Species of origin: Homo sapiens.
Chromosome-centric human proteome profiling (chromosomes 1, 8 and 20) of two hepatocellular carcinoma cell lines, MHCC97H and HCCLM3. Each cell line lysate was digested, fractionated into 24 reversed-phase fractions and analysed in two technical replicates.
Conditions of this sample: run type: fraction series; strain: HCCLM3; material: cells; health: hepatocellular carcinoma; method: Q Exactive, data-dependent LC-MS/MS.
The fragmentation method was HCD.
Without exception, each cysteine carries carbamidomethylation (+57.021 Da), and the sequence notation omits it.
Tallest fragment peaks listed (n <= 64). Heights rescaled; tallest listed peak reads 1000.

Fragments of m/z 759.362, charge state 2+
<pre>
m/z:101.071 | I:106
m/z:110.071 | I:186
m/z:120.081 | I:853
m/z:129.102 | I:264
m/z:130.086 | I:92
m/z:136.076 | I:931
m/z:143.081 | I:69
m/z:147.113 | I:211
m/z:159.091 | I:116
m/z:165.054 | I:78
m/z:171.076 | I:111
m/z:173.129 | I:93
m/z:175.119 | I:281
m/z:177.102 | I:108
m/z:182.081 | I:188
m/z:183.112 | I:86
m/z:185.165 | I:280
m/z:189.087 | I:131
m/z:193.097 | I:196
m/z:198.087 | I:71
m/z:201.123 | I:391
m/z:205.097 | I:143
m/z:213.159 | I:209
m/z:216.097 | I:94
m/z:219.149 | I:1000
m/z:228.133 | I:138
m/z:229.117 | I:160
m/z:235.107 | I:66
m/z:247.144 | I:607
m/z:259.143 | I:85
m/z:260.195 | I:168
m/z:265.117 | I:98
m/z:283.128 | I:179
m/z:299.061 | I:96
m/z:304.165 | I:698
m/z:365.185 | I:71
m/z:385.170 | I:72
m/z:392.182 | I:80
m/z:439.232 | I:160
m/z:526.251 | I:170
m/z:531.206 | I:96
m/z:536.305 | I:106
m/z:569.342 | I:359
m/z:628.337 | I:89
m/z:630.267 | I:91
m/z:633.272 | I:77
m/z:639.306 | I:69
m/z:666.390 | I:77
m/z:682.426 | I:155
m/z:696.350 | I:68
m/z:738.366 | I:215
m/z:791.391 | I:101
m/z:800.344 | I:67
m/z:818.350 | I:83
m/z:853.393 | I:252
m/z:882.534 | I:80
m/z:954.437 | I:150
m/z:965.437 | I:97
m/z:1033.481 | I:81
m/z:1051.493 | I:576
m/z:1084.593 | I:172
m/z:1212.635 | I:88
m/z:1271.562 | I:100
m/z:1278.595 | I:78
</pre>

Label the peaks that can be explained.
120.081 imm F
129.102 y1-H2O
130.086 y1-NH3
136.076 imm Y
147.113 y1
219.149 a2
247.144 b2
260.195 y2
304.165 b3
526.251 y9²⁺
536.305 y4
738.366 y6
853.393 y7
954.437 y8
1033.481 y9-H2O
1051.493 y9

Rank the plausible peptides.
FVGYPTN[Deamidated]SDFELK
ID confidence: 99%
Alternative assignments: none found

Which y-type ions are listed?
y1, y2, y4, y6, y7, y8 and y9.

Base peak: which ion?
mz=219.149; ion=a2; description=the first 2 residues (FV), charge 1+, minus CO

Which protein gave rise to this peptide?
Prostaglandin reductase 1 (PTGR1, Q14914), residues 13 to 25.